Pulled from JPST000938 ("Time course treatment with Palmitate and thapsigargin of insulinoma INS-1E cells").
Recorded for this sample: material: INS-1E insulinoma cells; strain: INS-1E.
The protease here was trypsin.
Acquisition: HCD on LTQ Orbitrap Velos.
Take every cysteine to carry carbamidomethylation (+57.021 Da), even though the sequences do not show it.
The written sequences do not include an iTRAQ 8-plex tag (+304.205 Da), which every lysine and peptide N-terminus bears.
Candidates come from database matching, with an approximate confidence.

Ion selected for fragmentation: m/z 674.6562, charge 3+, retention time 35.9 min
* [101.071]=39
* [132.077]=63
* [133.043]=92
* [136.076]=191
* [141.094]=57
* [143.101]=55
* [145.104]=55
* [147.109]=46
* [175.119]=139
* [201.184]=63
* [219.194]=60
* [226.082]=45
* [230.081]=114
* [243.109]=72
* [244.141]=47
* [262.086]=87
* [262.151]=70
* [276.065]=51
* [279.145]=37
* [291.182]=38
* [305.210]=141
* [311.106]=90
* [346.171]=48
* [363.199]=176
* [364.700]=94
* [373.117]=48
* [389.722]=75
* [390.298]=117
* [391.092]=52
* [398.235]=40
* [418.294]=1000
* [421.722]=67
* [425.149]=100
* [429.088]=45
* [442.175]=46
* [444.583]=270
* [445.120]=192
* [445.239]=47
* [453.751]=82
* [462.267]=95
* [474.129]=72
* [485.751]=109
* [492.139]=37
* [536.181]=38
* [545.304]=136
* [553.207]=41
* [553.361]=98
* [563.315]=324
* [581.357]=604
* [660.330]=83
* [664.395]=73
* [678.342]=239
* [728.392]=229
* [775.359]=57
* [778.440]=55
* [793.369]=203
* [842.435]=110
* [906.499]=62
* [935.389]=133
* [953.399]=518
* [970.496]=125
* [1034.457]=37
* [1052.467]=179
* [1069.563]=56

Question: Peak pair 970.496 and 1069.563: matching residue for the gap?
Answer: The residue mass of valine (V) is 99.068, which matches the gap of 99.067.

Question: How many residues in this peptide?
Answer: 14 residues.

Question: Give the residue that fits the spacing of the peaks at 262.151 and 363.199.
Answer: The residue matching the gap of 101.048 is threonine (T), residue mass 101.048.

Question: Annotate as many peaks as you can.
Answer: 175.12 -> y1 | 262.15 -> y2 | 363.20 -> y3 | 462.27 -> y4 | 563.32 -> y5 | 678.34 -> y6 | 793.37 -> y7 | 953.40 -> y8 | 1052.47 -> y9 | 418.29 -> b1 | 581.36 -> b2 | 728.39 -> b3 | 842.44 -> b4 | 970.50 -> b5 | 1069.56 -> b6 | 244.14 -> y2-H2O | 346.17 -> y3-NH3 | 445.24 -> y4-NH3 | 545.30 -> y5-H2O | 660.33 -> y6-H2O | 775.36 -> y7-H2O | 935.39 -> y8-H2O | 1034.46 -> y9-H2O | 664.40 -> b3-CH4SO | 778.44 -> b4-CH4SO | 906.50 -> b5-CH4SO | 390.30 -> a1 | 553.36 -> a2 | 243.11 -> int. NQ | 262.09 -> int. M[Oxidation]N | 276.07 -> int. CD | 311.11 -> int. YM[Oxidation] | 391.09 -> int. CDD | 425.15 -> int. YM[Oxidation]N | 492.14 -> int. CDDT | 553.21 -> int. YM[Oxidation]NQ | 101.07 -> imm. Q | 133.04 -> imm. C(cam) | 136.08 -> imm. Y | 305.21 -> whole tag

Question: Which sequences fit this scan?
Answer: {"IYM[Oxidation]NQVCDDTVTSR": "99%"}